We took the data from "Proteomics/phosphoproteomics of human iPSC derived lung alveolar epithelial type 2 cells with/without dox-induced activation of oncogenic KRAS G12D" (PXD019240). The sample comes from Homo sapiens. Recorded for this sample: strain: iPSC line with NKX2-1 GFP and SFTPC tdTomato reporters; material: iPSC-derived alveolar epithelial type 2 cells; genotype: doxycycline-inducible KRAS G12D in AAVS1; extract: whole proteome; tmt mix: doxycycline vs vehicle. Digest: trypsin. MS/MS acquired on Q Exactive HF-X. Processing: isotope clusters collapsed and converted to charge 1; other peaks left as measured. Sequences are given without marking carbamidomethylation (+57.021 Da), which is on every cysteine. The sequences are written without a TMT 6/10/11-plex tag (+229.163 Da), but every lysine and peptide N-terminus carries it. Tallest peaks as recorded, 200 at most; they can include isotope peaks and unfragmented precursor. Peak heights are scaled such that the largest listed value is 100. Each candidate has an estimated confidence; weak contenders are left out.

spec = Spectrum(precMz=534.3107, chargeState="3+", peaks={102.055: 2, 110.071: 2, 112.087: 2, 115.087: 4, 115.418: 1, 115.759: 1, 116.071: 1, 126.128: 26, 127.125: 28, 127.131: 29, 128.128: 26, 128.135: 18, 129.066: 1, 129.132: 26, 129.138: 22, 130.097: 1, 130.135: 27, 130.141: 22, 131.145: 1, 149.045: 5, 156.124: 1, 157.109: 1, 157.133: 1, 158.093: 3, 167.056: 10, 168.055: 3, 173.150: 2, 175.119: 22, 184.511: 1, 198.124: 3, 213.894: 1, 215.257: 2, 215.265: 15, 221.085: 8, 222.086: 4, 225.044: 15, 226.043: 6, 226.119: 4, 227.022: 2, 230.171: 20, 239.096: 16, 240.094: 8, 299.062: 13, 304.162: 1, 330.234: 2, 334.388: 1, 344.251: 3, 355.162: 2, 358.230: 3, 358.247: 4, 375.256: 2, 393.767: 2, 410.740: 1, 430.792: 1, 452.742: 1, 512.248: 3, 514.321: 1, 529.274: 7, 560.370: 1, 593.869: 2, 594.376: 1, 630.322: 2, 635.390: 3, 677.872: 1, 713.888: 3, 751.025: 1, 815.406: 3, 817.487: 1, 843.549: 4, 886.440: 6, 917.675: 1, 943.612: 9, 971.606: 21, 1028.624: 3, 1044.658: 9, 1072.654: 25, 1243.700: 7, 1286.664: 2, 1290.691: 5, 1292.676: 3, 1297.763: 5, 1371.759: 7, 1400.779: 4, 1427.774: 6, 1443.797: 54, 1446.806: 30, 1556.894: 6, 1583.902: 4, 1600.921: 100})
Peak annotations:
ion	m/z
y1	175.12
y2	304.16
y4	529.27
y5	630.32
y7	815.41
y8	886.44
y9	1243.70
b1	358.23
b2^2+	358.25
b3^2+	393.77
b4	843.55
b5	971.61
b6	1072.65
b8	1297.76
y1-18	157.11
y1-17	158.09
y4-17	512.25
a1	330.23
a5	943.61
a6	1044.66
precursor	1600.92
int PQE	355.16
E immonium	102.06
R-17 immonium	112.09
tag ion	230.17
reporter	126.13
reporter	127.13
reporter	127.13
reporter	128.13
reporter	128.14
reporter	129.13
reporter	129.14
reporter	130.14
reporter	130.14
reporter	131.15
Peptide: QKAGQTPQER
P(correct): 0.99
Monoisotopic mass: 1599.9098 Da; Bond coverage: 8 of 9; Observed mass: 1599.910 Da; Residues whose order the peaks leave open: P7-Q8